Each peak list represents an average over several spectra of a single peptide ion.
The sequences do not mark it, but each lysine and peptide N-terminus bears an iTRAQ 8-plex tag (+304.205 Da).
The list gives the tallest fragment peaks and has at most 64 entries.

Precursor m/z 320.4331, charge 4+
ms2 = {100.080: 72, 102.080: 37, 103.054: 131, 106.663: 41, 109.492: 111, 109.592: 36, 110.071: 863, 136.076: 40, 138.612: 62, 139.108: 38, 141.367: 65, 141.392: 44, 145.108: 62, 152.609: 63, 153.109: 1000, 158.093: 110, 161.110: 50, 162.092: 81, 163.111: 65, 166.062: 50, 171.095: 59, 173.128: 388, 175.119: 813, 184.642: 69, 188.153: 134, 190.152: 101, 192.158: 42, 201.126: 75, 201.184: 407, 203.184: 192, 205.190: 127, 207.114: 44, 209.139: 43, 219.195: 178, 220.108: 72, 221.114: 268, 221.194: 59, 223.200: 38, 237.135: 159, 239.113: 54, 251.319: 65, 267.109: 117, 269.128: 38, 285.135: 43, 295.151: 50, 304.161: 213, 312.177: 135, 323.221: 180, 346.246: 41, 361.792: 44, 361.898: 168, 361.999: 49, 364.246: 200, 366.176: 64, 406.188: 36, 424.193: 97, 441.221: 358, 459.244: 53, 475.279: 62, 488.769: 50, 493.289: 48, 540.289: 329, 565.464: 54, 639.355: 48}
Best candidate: FSTVVHER
Estimated confidence: secure
Close rivals: nothing close
Modifications: only the fixed ones
Formula: C50[13C]7H91N16[15N]O16
Calculated monoisotopic mass: 1277.7035 Da
Cleavages seen: 5 of 7
Protein match: Catalase-3 (CAT3, Q42547)
Position in protein: 103-110
Species: Arabidopsis thaliana
Order taken from the database: F1-T3
Assigned peaks: H immonium (110.071); y_1-NH3 (158.093); y_1 (175.119); y_3++ (221.114); y_2 (304.161); int VHE (366.176); y_3-NH3 (424.193); y_3 (441.221); y_4 (540.289); y_5 (639.355)

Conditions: Taxonomy: Arabidopsis thaliana. Fragmentation by HCD.